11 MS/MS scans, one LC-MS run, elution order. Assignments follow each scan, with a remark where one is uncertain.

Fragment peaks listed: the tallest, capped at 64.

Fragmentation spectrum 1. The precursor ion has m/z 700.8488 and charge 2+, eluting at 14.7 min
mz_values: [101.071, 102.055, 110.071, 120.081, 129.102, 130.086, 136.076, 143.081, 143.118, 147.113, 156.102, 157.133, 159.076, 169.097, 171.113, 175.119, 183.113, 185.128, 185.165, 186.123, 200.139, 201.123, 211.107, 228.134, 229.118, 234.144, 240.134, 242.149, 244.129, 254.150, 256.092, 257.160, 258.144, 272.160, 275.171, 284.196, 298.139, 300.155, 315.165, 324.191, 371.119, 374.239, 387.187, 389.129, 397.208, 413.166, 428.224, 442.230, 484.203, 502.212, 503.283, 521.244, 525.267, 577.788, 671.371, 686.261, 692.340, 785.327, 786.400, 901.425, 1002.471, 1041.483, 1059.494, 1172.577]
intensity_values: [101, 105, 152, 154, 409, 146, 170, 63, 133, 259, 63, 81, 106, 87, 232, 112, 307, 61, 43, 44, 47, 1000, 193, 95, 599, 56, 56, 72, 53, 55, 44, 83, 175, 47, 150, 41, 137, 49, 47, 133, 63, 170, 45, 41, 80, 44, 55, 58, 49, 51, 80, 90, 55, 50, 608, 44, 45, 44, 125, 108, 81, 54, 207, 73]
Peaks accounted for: none made
Putative IDs: none found

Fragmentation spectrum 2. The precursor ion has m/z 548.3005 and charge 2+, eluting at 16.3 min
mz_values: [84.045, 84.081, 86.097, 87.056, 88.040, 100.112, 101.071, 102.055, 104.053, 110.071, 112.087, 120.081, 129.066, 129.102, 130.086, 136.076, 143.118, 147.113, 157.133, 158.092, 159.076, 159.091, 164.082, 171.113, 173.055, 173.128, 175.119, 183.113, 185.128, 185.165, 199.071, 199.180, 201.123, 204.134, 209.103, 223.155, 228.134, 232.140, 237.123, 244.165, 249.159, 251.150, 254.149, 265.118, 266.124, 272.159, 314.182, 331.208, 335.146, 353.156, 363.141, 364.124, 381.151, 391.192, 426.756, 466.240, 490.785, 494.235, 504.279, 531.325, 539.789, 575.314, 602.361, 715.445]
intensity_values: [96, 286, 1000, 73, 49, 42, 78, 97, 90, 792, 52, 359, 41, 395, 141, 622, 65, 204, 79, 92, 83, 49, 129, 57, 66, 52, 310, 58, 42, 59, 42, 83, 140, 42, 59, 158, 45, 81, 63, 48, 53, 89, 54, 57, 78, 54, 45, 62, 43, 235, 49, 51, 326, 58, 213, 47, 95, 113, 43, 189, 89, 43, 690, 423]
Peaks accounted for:
175.119  y1 +R
232.140  y2 +G
331.208  y3 +V
531.325  y5 +SI
602.361  y6 +A
715.445  y7 +I
426.756  y8 2+ +H
490.785  y10 2+ +GA
173.055  b2 +N(deam)G
381.151  b4 +AH
494.235  b5 +I
158.092  y1-NH3
314.182  y3-NH3
363.141  b4-H2O
364.124  b4-NH3
88.040  a1
353.156  a4
466.240  a5
539.789  prec-NH3 2+
101.071  internal GA-CO
129.066  internal GA
157.133  internal IA-CO
159.076  internal AS
173.128  internal SI-CO
183.113  internal SI-H2O
185.128  internal IA
201.123  internal SI
209.103  internal AH
223.155  internal HI-CO
251.150  internal HI
254.149  internal IAS-H2O
266.124  internal GAH
272.159  internal IAS
86.097  L/I immonium
110.071  H immonium
112.087  R-NH3 immonium
Putative IDs:
1) N(deam)GAHIASIVGR (prob. 99%)

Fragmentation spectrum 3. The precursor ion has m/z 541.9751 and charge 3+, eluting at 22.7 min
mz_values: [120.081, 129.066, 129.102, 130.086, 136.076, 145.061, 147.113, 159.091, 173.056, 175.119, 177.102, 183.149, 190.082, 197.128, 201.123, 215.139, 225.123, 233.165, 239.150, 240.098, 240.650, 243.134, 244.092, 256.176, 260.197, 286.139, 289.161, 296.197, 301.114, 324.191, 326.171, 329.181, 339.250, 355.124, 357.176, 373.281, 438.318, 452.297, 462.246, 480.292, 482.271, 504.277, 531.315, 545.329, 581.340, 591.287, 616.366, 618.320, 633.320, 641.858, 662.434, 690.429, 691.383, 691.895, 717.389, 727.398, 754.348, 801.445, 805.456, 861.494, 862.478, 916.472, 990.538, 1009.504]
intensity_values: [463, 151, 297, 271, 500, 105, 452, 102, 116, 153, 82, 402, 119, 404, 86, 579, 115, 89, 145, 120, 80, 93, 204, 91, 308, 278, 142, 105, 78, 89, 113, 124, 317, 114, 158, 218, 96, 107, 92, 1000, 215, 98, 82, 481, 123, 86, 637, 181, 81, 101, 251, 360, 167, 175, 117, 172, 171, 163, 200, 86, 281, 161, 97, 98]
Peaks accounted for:
147.113  y1 +K
260.197  y2 +L
373.281  y3 +L
545.329  y5 +GD
616.366  y6 +A
801.445  y8 +GQ
916.472  y9 +N(deam)
641.858  y12 2+ +RPI
243.134  b2 +EL
129.102  y1-H2O
130.086  y1-NH3
727.398  y7-NH3
225.123  b2-H2O
324.191  b3-H2O
480.292  b4-H2O
240.650  b4-H2O 2+
690.429  b6-H2O
805.456  b7-H2O
862.478  b8-H2O
990.538  b9-H2O
215.139  a2
129.066  internal AG
145.061  internal N(deam)G-CO
173.056  internal N(deam)G
244.092  internal AGD
256.176  internal VR
286.139  internal IN(deam)G
301.114  internal N(deam)GQ
326.171  internal PIN(deam)
357.176  internal AGDL
482.271  internal RPIN(deam)
Putative IDs:
1) ELVRPIN(deam)GQAGDLLK (prob. 99%)

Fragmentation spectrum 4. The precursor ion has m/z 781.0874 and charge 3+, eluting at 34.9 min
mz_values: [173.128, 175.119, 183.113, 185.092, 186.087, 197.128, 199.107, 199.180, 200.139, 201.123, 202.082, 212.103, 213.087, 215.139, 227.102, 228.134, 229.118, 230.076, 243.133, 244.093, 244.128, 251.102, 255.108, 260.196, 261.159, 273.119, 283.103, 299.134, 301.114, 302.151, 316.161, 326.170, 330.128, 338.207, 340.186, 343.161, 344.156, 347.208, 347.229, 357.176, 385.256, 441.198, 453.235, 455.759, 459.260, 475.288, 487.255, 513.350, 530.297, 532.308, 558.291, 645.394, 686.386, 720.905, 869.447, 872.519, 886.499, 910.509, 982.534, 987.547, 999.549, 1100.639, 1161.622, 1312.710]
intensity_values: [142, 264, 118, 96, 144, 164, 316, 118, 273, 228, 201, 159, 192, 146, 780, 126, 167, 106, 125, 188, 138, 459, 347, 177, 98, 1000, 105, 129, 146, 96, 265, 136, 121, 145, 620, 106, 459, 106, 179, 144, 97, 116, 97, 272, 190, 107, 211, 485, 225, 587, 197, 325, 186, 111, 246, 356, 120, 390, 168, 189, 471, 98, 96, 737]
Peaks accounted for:
260.196  y2 +LK
347.229  y3 +S
475.288  y5 +GA
532.308  y6 +G
645.394  y7 +I
872.519  y10 +GGL
987.547  y11 +D
1100.639  y12 +I
1312.710  y14 +PN(deam)
720.905  y15 2+ +K
886.499  y18 2+ +LFA
999.549  y20 2+ +PE
273.119  b3 +ASN
344.156  b4 +A
201.123  y4-NH3 2+
255.108  b3-H2O
316.161  a4
186.087  internal GGA
228.134  internal GGL
230.076  internal DGG
326.170  internal PN(deam)I
340.186  internal PEL
343.161  internal IDGG
347.208  internal FAK
441.198  internal PN(deam)ID
487.255  internal PELF
558.291  internal PELFA
686.386  internal PELFAK
Putative IDs:
1) ASNAPELFAKPN(deam)IDGGLIGGASLK (prob. 98%)

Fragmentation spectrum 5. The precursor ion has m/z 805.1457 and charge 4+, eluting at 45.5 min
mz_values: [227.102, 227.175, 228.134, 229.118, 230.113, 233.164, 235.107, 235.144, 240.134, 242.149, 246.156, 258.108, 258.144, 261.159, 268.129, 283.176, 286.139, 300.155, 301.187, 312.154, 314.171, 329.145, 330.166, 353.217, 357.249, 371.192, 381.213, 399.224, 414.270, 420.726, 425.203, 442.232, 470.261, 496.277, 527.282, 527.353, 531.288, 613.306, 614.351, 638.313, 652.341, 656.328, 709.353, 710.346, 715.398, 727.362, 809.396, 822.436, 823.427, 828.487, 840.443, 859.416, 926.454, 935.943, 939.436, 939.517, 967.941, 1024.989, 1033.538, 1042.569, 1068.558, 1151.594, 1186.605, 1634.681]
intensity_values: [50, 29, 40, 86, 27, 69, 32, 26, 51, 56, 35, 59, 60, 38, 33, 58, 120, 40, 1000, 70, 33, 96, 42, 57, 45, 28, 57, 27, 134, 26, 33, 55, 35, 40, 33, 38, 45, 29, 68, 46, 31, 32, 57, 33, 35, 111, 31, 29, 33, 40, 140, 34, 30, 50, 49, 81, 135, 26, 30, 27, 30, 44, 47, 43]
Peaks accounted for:
301.187  y3 +PGK
414.270  y4 +L
527.353  y5 +I
859.416  y17 2+
939.436  y18 2+ +C(cam)
967.941  y19 2+ +G
286.139  b3 +EGV
399.224  b4 +I
527.282  b5 +Q
656.328  b6 +E
727.362  b7 +A
840.443  b8 +L
939.517  b9 +V
1068.558  b10 +E
283.176  y3-H2O
935.943  y19-CH4SO 2+
268.129  b3-H2O
381.213  b4-H2O
638.313  b6-H2O
709.353  b7-H2O
822.436  b8-H2O
823.427  b8-NH3
1151.594  b11-H2O
258.144  a3
227.175  internal IL
229.118  internal VE
230.113  internal SAA
242.149  internal IQ
258.108  internal QE
312.154  internal VET-H2O
314.171  internal EAL
329.145  internal QEA
330.166  internal VET
371.192  internal IQE
442.232  internal IQEA
470.261  internal VIQE
Putative IDs:
1) EGVIQEALVETIGC(cam)TGMTHSAAM(ox)ASEILPGK picked at isotope +1 (prob. 55%)
2) EGVIQEALVETIGC(cam)TGM(ox)THSAAMASEILPGK picked at isotope +1 (prob. 30%)
Too few site-determining ions to place the modification firmly.

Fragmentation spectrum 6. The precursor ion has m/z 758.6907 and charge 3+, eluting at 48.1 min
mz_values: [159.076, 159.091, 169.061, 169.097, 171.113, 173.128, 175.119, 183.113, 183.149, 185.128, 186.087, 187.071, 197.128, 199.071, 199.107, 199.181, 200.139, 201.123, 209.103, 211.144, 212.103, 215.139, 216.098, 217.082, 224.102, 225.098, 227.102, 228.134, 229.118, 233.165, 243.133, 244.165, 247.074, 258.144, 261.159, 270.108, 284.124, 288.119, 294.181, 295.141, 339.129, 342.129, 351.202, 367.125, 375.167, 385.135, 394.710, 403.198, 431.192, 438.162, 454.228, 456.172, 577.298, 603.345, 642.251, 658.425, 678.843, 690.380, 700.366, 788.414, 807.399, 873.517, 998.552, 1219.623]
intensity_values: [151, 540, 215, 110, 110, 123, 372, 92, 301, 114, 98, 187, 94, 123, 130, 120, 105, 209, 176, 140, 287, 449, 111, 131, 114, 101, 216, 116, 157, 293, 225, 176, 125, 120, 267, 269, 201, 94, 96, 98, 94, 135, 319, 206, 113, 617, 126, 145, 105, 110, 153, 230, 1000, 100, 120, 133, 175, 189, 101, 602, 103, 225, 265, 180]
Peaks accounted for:
294.181  y2 +FK
351.202  y3 +G
577.298  y5 +PE
690.380  y6 +L
1219.623  y11
678.843  y12 2+ +H
807.399  y14 2+ +WA
187.071  b2 +EG
288.119  b3 +T
169.061  b2-H2O
270.108  b3-H2O
385.135  b4-H2O
456.172  b5-H2O
642.251  b6-H2O
159.076  a2
284.124  internal PEG
431.192  internal PEGF
159.091  W immonium
Putative IDs:
1) EGTDAWWAHSAEELLPEGFK picked at isotope +1 (prob. 90%)

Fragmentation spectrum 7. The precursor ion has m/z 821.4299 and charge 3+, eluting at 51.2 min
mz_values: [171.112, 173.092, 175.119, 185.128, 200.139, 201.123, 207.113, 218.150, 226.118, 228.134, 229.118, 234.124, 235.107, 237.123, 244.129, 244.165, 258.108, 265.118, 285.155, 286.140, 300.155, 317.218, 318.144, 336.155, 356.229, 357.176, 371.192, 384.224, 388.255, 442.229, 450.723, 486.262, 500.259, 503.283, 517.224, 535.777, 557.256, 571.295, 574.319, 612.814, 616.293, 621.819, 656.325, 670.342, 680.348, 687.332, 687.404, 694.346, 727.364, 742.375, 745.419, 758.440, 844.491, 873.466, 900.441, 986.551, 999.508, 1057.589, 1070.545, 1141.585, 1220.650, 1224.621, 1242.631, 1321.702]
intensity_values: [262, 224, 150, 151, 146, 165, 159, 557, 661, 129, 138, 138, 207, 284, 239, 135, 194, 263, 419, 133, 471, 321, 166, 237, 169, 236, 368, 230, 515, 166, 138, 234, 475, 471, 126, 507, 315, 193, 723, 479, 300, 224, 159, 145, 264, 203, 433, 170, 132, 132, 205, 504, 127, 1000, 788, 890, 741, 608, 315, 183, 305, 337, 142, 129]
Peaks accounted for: none made
Putative IDs: not identified

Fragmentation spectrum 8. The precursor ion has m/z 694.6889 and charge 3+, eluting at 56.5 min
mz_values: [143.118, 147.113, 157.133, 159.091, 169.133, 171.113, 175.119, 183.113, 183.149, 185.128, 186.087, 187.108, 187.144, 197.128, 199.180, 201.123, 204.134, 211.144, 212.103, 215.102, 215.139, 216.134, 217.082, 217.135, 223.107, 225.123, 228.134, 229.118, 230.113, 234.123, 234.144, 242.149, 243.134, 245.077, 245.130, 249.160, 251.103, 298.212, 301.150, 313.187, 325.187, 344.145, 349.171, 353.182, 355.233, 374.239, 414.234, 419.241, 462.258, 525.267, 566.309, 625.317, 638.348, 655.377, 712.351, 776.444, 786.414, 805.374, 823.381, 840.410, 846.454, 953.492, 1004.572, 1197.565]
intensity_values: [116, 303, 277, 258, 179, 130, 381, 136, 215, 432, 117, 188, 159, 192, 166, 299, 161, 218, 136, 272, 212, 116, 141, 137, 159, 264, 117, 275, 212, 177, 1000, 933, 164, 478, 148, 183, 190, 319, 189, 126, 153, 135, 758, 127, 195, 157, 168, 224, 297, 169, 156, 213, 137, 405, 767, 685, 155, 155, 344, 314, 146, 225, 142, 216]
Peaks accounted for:
175.119  y1 +R
419.241  y3 +PF
566.309  y4 +F
776.444  y6 +PL
234.123  a2
Putative IDs:
1) NFQLGNM(ox)ANAGGLPLFPFR picked at isotope +2 (prob. 50%)

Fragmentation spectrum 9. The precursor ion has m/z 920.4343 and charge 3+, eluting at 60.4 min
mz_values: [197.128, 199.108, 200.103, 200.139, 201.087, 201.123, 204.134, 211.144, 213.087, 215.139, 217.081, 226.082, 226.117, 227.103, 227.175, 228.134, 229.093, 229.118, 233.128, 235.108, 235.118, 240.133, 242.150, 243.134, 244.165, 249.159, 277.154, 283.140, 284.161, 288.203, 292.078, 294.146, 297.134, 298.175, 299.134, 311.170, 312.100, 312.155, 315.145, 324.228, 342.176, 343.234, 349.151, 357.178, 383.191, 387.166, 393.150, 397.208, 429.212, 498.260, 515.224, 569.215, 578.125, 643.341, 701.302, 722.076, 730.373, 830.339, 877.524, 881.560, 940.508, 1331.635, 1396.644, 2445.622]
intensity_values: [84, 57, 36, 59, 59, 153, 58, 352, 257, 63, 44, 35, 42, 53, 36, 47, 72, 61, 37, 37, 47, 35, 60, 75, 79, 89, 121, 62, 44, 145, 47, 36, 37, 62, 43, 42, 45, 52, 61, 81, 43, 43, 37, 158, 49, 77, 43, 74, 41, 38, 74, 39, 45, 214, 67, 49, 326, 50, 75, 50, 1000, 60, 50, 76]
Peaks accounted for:
288.203  y2 +LR
643.341  y5 +PEE
730.373  y6 +S
940.508  y8 +PL
315.145  b3 +GAW
515.224  b5 +AE
701.302  b6 +W
830.339  b7 +E
357.178  y6-NH3 2+
297.134  b3-H2O
298.175  internal PLS
387.166  internal WAE
429.212  internal WEI
Putative IDs:
1) GAWAEWEIENIEMC(cam)VPLSPEELR picked at isotope +1 (prob. 80%)
2) GAWAEWEIEN(deam)IEMC(cam)VPLSPEELR (prob. 10%)
The 1 Da shift has two readings: isotope or deamidation.

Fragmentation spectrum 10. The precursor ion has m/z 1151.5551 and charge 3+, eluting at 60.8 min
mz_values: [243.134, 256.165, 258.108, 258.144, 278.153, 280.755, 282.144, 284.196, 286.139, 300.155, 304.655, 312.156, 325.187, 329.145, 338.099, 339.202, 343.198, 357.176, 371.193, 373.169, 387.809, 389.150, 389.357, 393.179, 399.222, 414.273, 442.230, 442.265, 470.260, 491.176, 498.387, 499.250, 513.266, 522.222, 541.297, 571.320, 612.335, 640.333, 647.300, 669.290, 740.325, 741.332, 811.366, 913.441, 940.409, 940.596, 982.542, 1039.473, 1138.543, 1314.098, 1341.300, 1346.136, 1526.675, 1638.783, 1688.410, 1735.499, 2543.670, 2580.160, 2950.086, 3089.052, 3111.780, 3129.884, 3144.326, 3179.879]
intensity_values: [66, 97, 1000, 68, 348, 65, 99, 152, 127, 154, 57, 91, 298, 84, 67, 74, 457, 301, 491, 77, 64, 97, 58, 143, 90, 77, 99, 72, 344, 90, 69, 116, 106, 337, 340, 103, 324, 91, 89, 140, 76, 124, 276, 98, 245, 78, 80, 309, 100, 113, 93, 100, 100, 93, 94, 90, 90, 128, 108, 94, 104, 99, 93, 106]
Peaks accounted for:
278.153  y2 +MK
393.179  y3 +D
522.222  y4 +E
669.290  y5 +F
740.325  y6 +A
811.366  y7 +A
940.409  y8 +E
1039.473  y9 +V
1138.543  y10 +V
1526.675  y13 +C(cam)DL
258.108  b3 +ADA
371.193  b4 +I
470.260  b5 +V
541.297  b6 +A
612.335  b7 +A
343.198  a4
442.265  a5
256.165  internal AAI
258.144  internal KE
284.196  internal AIV
300.155  internal DAI
373.169  internal KED
389.150  internal DLC(cam)
399.222  internal DAIV
640.333  internal PGLKED
741.332  y6 iso1
Putative IDs:
1) ADAIVAAITPGLKEDLC(cam)ADC(cam)DLVVEAAFEDMK picked at isotope +2 (prob. 90%)

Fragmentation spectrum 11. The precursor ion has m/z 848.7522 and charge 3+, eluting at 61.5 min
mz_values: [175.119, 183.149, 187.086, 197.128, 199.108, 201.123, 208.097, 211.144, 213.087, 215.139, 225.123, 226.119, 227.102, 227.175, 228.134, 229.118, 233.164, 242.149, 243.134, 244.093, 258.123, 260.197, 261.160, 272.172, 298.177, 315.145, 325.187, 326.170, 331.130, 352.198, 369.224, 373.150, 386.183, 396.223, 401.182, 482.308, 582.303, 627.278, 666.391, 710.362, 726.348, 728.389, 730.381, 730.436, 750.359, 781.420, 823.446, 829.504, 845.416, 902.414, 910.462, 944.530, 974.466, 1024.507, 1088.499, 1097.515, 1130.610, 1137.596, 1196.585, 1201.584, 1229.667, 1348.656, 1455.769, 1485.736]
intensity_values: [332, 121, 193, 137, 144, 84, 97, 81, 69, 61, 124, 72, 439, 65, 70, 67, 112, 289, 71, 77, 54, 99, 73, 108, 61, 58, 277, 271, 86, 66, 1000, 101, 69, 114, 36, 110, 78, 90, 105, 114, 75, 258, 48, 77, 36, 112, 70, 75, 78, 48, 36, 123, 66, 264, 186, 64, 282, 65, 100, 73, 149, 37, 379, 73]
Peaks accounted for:
175.119  y1 +R
272.172  y2 +P
369.224  y3 +P
482.308  y4 +I
845.416  y7 +DTM(ox)
974.466  y8 +E
1088.499  y9 +N
1201.584  y10 +I
1348.656  y11 +F
373.150  b3 +EGW
352.198  y3-NH3
666.391  y6-CH4SO
781.420  y7-CH4SO
910.462  y8-CH4SO
1024.507  y9-CH4SO
1137.596  y10-CH4SO
750.359  b7-H2O
325.187  internal PVQ
386.183  internal QAW
396.223  internal PVQA
582.303  internal PVQAW
710.362  internal PVQAWQ
Putative IDs:
1) EGWPVQAWQLFINEDTM(ox)IPPR picked at isotope +1 (prob. 85%)
2) EGWPVQAWQ(deam)LFINEDTM(ox)IPPR (prob. 5%)
The 1 Da shift has two readings: isotope or deamidation.

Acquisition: Proteins were digested with trypsin. Instrument: Q Exactive; fragmentation: HCD.